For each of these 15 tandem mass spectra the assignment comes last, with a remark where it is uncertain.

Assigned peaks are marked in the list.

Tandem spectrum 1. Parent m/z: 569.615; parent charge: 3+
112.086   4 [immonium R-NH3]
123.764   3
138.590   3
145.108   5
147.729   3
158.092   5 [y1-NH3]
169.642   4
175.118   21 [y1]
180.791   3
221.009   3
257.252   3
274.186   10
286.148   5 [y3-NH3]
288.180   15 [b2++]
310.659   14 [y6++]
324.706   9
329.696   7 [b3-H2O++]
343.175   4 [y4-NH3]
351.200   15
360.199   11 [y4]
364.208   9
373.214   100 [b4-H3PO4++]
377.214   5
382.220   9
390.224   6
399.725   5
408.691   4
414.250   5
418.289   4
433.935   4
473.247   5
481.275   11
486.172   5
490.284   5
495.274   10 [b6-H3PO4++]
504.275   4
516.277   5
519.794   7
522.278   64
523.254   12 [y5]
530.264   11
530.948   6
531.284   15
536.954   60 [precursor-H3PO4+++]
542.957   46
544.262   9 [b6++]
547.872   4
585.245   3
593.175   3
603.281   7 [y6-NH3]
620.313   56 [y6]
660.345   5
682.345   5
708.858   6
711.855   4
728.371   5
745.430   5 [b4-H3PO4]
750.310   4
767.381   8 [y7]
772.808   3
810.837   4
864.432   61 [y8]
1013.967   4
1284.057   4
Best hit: [+304.2054]-NRTS[+79.9663]PFPYGGAR
Confidence: 75%
Next best: [+304.2054]-NRT[+79.9663]SPFPYGGAR, 20%
Too few site-determining ions to place the modification firmly.
From protein: GLNA, glutamine synthase (GLNA, B7G6Q6)

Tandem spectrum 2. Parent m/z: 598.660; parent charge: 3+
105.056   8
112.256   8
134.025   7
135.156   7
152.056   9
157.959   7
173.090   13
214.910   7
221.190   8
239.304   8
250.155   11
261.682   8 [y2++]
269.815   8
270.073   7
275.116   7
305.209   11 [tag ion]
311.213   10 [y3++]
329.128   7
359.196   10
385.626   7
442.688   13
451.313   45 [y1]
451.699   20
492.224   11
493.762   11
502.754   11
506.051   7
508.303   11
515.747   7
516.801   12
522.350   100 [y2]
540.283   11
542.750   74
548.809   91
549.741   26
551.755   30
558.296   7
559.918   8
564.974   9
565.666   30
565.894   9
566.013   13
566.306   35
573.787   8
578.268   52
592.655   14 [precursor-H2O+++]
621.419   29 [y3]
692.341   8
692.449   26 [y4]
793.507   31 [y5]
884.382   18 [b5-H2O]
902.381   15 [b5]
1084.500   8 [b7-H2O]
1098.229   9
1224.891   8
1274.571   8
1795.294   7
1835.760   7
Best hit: [+304.2054]-SNT[+79.9663]QSVTAVAK[+304.2054]
Confidence: 55%
Next best: [+304.2054]-S[+79.9663]NTQSVTAVAK[+304.2054], 40%
Too few site-determining ions to place the modification firmly.
From protein: Large ribosomal subunit protein uL22c (rpl22, A0T0I4)

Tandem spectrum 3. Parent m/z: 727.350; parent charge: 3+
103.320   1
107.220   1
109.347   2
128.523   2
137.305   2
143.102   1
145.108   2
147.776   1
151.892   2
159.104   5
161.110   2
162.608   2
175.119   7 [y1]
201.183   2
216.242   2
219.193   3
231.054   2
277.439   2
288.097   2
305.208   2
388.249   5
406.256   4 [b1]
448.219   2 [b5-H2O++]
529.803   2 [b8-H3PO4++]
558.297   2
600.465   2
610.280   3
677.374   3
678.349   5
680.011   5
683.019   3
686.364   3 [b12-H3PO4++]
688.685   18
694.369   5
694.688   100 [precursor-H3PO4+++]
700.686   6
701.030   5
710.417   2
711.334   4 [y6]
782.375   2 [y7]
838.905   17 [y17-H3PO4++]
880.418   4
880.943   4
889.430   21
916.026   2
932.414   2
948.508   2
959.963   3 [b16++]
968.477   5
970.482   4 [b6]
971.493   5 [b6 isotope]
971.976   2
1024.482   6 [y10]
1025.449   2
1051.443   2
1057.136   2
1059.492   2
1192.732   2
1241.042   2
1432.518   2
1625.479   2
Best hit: [+304.2054]-TPS[+79.9663]RSGSVGANATNSFSR
Confidence: 45%
Next best: [+304.2054]-TPSRSGS[+79.9663]VGANATNSFSR, 20%; [+304.2054]-TPSRS[+79.9663]GSVGANATNSFSR, 20%
Too few site-determining ions to place the modification firmly.
From protein: Uncharacterized protein (PTTT1_LOCUS22557, A0A8J9X3F3)

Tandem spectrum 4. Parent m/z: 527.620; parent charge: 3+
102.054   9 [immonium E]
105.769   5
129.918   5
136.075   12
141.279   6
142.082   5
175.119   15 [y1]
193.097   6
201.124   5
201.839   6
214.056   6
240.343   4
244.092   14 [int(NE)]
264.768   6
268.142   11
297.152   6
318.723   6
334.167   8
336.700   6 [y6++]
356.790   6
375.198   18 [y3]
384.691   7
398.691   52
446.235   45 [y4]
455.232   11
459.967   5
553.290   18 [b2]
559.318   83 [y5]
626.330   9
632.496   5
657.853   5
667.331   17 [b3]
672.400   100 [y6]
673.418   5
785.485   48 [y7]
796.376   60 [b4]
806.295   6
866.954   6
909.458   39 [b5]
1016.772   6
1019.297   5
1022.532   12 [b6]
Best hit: [+304.2054]-TM[+15.9949]NEIILAAER
Confidence: 90%
Next best: nothing close
Modified residues: an iTRAQ 8-plex tag on the N-terminus and oxidation on M2; Calculated mass: 1579.8546 Da; Backbone bonds with an ion: 8 of 10; From protein: Pyruvate kinase (PTTT1_LOCUS31943, A0A8J9S9Q3); Order not fixed by the main ion series: T1-M2, A9-E10

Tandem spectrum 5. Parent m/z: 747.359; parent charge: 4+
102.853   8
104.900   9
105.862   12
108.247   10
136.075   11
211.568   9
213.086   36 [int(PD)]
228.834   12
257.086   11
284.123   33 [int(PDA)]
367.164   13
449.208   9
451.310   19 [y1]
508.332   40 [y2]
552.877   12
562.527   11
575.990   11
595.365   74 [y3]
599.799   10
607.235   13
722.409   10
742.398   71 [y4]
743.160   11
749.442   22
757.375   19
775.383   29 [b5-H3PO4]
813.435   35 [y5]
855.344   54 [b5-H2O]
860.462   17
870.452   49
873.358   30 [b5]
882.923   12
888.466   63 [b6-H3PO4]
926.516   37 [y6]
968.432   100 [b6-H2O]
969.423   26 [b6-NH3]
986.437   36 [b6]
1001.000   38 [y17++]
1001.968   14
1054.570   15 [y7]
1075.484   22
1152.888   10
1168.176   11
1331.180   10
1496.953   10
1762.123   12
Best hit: [+304.2054]-AQS[+79.9663]DSIPDATSGMSSLQLAM[+15.9949]SGK[+304.2054]
Confidence: 90%
Next best: nothing close
Modified residues: an iTRAQ 8-plex tag on the N-terminus, phosphorylation on S3, oxidation on M20 and an iTRAQ 8-plex tag on K23; Calculated mass: 2985.4286 Da; Backbone bonds with an ion: 9 of 22; From protein: Uncharacterized protein (PHATRDRAFT_44298, B7FTM0); Order not fixed by the main ion series: A1-S5, P7-L16

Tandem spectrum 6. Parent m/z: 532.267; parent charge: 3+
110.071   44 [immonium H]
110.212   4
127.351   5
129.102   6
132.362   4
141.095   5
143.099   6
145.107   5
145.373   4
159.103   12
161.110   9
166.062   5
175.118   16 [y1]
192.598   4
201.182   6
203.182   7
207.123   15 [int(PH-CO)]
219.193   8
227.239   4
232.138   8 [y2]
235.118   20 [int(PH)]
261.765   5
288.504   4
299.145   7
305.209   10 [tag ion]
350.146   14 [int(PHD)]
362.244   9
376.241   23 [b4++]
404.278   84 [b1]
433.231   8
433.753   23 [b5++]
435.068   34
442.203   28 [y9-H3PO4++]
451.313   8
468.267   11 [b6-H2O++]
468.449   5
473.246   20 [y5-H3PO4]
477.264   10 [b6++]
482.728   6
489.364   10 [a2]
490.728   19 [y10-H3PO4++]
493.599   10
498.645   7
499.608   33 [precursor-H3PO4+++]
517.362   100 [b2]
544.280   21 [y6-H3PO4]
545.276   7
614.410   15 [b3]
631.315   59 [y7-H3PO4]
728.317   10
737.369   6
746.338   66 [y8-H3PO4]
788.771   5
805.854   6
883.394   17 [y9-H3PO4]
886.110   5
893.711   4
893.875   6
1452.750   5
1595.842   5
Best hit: [+304.2054]-VLPHDSATAS[+79.9663]GR
Confidence: 75%
Next best: [+304.2054]-VLPHDSAT[+79.9663]ASGR, 25%
Too few site-determining ions to place the modification firmly.
From protein: Uncharacterized protein (PTTT1_LOCUS12233, A0A8J9T1R2)

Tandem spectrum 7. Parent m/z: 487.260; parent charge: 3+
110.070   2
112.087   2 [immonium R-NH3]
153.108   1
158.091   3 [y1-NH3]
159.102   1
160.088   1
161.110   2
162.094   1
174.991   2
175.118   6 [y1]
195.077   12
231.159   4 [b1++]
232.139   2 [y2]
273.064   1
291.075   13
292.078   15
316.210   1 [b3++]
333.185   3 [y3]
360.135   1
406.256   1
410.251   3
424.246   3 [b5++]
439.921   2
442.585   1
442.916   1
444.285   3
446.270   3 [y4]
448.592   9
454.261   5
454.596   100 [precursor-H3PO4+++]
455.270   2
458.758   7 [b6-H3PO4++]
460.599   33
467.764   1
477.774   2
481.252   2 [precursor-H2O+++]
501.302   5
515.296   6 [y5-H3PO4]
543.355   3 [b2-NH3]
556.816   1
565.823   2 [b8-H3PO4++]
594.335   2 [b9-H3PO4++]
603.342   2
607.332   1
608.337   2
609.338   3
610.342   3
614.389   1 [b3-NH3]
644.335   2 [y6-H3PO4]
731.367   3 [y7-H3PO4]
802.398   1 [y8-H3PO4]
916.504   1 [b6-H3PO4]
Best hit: [+304.2054]-RVASES[+79.9663]ITGR
Confidence: 90%
Next best: nothing close
Modified residues: an iTRAQ 8-plex tag on the N-terminus and phosphorylation on S6; Calculated mass: 1458.7499 Da; Backbone bonds with an ion: 7 of 9; From protein: Raptor N-terminal CASPase-like domain-containing protein (PHATR_18549, B5Y4V4); Order not fixed by the main ion series: V2-A3, S4-E5

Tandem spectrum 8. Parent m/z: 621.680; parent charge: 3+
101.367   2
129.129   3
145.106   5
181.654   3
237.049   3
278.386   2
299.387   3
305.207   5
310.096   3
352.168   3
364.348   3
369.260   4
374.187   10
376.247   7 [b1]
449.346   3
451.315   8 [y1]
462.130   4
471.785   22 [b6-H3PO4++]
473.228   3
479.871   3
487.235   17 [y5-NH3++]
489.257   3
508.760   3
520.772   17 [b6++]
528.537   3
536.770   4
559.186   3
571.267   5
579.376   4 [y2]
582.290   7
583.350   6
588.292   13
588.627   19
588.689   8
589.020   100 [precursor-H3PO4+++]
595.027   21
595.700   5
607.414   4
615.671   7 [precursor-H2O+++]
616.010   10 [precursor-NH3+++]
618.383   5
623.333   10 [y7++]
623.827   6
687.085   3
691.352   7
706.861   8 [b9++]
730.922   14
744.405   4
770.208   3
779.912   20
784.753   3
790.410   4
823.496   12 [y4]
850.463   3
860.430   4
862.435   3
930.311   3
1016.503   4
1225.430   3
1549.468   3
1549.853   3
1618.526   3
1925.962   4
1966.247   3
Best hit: [+304.2054]-AIEVRS[+79.9663]PFQK[+304.2054]
Confidence: 95%
Next best: nothing close
Modified residues: an iTRAQ 8-plex tag on the N-terminus, phosphorylation on S6 and an iTRAQ 8-plex tag on K10; Calculated mass: 1862.0277 Da; Backbone bonds with an ion: 5 of 9; From protein: Endonuclease/exonuclease/phosphatase domain-containing protein (PTTT1_LOCUS54426, A0A8J9XAM2); Order not fixed by the main ion series: I2-E3, V4-S6, P7-F8

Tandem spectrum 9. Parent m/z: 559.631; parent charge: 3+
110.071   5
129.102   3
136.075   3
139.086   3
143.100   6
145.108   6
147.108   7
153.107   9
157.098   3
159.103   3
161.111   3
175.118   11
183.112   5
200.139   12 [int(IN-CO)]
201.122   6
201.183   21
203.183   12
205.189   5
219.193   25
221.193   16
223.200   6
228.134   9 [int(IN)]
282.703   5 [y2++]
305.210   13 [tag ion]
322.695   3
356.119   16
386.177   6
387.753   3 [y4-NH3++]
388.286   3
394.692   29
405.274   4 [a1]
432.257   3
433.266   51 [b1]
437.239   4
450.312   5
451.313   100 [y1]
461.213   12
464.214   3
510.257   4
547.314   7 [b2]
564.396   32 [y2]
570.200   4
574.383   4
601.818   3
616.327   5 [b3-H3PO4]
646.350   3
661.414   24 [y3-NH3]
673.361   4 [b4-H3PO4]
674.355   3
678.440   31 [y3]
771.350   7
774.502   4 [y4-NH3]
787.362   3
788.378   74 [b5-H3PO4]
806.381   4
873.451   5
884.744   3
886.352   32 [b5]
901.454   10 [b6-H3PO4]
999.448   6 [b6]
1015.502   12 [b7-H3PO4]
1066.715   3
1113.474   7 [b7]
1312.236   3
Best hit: [+304.2054]-QNS[+79.9663]GDINLK[+304.2054]
Confidence: 99%
Next best: nothing close
Modified residues: an iTRAQ 8-plex tag on the N-terminus, phosphorylation on S3 and an iTRAQ 8-plex tag on K9; Calculated mass: 1675.8756 Da; Backbone bonds with an ion: 6 of 8; From protein: GH16 domain-containing protein (PTTT1_LOCUS50742, A0A8J9SX03); Order not fixed by the main ion series: S3-D5

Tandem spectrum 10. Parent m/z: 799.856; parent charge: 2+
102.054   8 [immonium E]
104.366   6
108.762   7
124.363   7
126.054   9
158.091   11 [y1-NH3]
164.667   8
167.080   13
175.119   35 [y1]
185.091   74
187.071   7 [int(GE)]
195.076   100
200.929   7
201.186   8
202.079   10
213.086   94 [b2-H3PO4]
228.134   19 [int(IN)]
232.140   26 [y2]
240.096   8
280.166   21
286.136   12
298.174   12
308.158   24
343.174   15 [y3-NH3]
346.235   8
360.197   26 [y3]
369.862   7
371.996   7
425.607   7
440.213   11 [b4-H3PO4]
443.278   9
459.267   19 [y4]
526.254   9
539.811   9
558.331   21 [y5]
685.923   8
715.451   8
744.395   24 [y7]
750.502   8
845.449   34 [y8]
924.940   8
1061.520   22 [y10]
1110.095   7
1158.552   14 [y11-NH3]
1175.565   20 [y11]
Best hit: [+42.0106]-S[+79.9663]TINSETGEVVQGR
Confidence: 80%
Next best: [+42.0106]-ST[+79.9663]INSETGEVVQGR, 15%
Too few site-determining ions to place the modification firmly.
From protein: Uncharacterized protein (PTTT1_LOCUS4901, A0A8J9SNK5)

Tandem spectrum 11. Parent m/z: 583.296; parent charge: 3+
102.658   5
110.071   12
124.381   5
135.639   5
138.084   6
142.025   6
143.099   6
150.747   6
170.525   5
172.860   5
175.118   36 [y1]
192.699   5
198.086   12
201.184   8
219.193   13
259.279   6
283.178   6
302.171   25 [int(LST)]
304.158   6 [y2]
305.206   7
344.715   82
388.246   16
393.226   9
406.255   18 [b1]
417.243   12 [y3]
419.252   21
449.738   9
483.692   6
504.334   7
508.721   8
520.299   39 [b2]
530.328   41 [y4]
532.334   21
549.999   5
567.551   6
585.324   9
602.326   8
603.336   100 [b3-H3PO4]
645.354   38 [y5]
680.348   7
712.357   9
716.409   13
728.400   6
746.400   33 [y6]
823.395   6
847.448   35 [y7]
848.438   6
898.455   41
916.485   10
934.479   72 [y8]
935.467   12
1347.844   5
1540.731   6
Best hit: [+304.2054]-TNT[+79.9663]LSTTDLIER
Confidence: 98%
Next best: nothing close
Modified residues: an iTRAQ 8-plex tag on the N-terminus and phosphorylation on T3; Calculated mass: 1746.8708 Da; Backbone bonds with an ion: 10 of 11; From protein: ethanolamine-phosphate cytidylyltransferase (PHATRDRAFT_44584, B7FUK6); Order not fixed by the main ion series: T3-L4

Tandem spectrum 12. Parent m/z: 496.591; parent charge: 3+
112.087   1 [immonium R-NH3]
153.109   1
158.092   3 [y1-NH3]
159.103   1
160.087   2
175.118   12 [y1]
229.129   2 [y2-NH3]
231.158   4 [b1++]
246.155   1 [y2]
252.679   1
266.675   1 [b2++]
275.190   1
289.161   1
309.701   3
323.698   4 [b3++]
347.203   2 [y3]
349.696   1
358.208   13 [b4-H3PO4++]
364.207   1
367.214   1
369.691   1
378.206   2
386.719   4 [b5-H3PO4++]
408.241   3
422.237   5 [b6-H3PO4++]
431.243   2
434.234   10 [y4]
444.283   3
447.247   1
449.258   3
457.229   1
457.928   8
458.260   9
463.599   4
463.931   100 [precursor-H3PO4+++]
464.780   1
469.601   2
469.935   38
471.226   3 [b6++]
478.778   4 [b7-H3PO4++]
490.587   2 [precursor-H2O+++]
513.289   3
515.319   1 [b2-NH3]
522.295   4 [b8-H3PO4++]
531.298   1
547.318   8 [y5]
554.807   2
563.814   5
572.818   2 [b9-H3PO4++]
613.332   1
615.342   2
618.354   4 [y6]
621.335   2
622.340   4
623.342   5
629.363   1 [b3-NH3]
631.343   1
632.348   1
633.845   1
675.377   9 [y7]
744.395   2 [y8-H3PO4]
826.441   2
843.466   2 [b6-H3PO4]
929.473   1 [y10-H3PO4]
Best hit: [+304.2054]-RANS[+79.9663]GALSTAR
Confidence: 99%
Next best: nothing close
Modified residues: an iTRAQ 8-plex tag on the N-terminus and phosphorylation on S4; Calculated mass: 1486.7560 Da; Backbone bonds with an ion: 10 of 10; From protein: Palmitoyltransferase (PTTT1_LOCUS13038, A0A8J9X2A4); Order not fixed by the main ion series: none

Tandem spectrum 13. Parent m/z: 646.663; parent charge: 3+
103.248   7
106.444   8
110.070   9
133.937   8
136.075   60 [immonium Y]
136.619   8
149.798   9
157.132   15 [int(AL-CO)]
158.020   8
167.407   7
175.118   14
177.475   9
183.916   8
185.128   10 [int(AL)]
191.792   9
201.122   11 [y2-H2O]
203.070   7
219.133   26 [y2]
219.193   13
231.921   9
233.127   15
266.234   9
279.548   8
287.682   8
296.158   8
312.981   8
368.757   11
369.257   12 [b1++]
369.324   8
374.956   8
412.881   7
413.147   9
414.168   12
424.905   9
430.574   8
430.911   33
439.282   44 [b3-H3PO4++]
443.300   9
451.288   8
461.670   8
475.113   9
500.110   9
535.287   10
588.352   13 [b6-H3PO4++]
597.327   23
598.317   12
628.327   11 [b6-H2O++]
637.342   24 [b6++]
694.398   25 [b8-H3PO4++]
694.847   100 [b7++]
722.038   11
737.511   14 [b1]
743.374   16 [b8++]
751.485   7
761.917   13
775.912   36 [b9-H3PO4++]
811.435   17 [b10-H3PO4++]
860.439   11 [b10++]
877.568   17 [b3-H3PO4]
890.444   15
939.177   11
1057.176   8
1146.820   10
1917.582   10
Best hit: [+304.2054]-K[+304.2054]AS[+79.9663]PSNDPYALS
Confidence: 99%
Next best: nothing close
Modified residues: an iTRAQ 8-plex tag on the N-terminus, an iTRAQ 8-plex tag on K1 and phosphorylation on S3; Calculated mass: 1936.9757 Da; Backbone bonds with an ion: 5 of 11; From protein: PDZ domain-containing protein (PHATRDRAFT_42501, B7FRI1); Order not fixed by the main ion series: A2-N6, Y9-A10, L11-S12

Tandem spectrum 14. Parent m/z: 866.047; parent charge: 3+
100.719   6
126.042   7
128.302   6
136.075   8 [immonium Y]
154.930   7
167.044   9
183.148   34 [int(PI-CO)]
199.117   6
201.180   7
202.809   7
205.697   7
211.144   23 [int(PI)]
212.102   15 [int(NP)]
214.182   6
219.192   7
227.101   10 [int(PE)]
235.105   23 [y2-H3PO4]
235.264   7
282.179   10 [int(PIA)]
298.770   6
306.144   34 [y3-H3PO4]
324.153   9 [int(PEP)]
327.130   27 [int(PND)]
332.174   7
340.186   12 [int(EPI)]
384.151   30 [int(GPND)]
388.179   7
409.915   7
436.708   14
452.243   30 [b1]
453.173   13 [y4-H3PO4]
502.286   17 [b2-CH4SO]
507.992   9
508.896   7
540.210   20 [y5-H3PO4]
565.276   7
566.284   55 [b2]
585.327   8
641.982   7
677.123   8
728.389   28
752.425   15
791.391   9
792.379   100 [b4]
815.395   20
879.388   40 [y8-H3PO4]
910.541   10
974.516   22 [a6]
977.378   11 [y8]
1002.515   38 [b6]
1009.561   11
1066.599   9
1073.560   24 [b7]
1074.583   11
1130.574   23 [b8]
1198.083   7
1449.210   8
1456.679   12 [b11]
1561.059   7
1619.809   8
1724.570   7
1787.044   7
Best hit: [+304.2054]-M[+15.9949]NPEPIAGPNDYPLESM[+15.9949]AS[+79.9663]F
Confidence: 85%
Next best: [+304.2054]-M[+15.9949]NPEPIAGPNDYPLES[+79.9663]M[+15.9949]ASF, 10%
Too few site-determining ions to place the modification firmly.
Modified residues: an iTRAQ 8-plex tag on the N-terminus, oxidation on M1, oxidation on M17 and phosphorylation on S19; Calculated mass: 2595.1217 Da; Backbone bonds with an ion: 8 of 19; From protein: Uncharacterized protein (PHATRDRAFT_45037, B7FW91); Order not fixed by the main ion series: P3-E4, P5-I6, P9-D11, P13-F20

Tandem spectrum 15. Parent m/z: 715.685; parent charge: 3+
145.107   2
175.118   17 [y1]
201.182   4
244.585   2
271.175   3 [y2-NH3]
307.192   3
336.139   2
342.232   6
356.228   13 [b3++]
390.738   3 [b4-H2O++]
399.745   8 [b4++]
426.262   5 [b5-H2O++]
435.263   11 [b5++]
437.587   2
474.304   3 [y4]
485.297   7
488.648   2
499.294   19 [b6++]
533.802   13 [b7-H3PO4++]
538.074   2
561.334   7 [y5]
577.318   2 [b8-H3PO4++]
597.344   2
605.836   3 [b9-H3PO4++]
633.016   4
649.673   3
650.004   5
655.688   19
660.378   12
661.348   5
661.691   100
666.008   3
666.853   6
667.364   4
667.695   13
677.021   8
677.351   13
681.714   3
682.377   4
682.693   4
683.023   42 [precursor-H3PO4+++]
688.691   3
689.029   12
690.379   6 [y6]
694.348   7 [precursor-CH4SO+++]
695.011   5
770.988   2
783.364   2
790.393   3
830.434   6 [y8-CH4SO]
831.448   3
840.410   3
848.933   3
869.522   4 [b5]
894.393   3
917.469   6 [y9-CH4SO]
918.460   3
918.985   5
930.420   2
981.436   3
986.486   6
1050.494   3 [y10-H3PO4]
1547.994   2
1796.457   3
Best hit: [+304.2054]-RLHSAQS[+79.9663]SGM[+15.9949]ESSVLR
Confidence: 90%
Next best: [+304.2054]-RLHSAQSS[+79.9663]GM[+15.9949]ESSVLR, 10%
Too few site-determining ions to place the modification firmly.
Modified residues: an iTRAQ 8-plex tag on the N-terminus, phosphorylation on S7 and oxidation on M10; Calculated mass: 2144.0352 Da; Backbone bonds with an ion: 8 of 15; From protein: Uncharacterized protein (PTTT1_LOCUS51344, A0A8J9X9Z6); Order not fixed by the main ion series: R1-H3, S7-M10, S13-L15

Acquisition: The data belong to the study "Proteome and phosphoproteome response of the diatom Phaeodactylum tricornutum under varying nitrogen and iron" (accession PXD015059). Origin (species): Phaeodactylum tricornutum. Enzyme used for proteolysis: trypsin. Instrument | LTQ Orbitrap Velos.